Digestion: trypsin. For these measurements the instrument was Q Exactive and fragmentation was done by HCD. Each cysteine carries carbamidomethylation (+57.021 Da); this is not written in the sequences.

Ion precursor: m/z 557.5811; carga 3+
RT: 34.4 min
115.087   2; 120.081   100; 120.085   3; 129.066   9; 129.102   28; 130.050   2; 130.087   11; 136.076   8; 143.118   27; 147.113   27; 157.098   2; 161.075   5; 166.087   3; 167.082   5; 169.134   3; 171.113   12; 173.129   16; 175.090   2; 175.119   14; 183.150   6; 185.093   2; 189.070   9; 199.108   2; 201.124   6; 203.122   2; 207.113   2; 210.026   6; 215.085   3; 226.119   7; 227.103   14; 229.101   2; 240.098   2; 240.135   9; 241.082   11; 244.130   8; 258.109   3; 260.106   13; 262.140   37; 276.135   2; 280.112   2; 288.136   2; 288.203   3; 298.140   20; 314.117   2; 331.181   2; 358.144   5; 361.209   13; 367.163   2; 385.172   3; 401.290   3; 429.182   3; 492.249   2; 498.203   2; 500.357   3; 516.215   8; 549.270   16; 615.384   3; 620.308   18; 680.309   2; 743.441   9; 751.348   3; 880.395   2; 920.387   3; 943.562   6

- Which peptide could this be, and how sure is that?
  1. MPQ(+0.98)ASFQEMAGMVDK (prob. 0.98)

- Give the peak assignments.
  147.113 = y1, 262.140 = y2, 361.209 = y3, 492.249 = y4, 549.270 = y5, 620.308 = y6, 751.348 = y7, 880.395 = y8, 229.101 = b2, 358.144 = b3, 429.182 = b4, 516.215 = b5, 920.387 = b8, 129.102 = y1-18, 130.087 = y1-17, 244.130 = y2-18, 498.203 = b5-18, 129.066 = internal-AG, 161.075 = internal-GM-28, 189.070 = internal-GM, 199.108 = internal-PQ(+0.98)-28, 227.103 = internal-PQ(+0.98), 240.098 = internal-QE-18, 258.109 = internal-QE, 260.106 = internal-MAG, 276.135 = internal-FQ, 288.136 = internal-GMV, 298.140 = internal-PQ(+0.98)A, 385.172 = internal-PQ(+0.98)AS, 120.081 = Imm-F

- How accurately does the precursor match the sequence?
  Compared with the calculated m/z (557.5789), the error amounts to +3.9 ppm.

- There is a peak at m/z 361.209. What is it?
  At m/z 361.209: y3, corresponding to the last 3 residues (VDK), charge 1+.

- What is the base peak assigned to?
  m/z 120.081 represents Imm-F, namely the immonium ion of phenylalanine.